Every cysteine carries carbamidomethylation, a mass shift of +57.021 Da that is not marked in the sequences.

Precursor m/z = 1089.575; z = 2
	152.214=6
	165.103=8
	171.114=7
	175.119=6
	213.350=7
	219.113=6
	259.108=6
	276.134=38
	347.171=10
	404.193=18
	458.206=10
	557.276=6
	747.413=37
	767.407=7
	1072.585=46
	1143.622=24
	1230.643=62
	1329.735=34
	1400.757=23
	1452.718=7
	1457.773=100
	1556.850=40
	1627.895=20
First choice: FQQFAVGAVSAPLDAWLTTR (0.99)
Molecular formula: C101H152N26O28 | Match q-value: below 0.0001
Annotation:
171.11	int. AV
175.12	y1
219.11	int. FA
259.11	b2-NH3
276.13	b2
347.17	int. QFA
404.19	b3
747.41	y6
1072.59	y9
1143.62	y10
1230.64	y11
1329.74	y12
1400.76	y13
1457.77	y14
1556.85	y15
1627.90	y16

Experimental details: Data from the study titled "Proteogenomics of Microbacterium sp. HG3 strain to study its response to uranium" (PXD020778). The origin of the sample is Microbacterium sp. Experimental condition: strain: HG3. Cleavage enzyme: trypsin. The measurements were made on Q Exactive HF.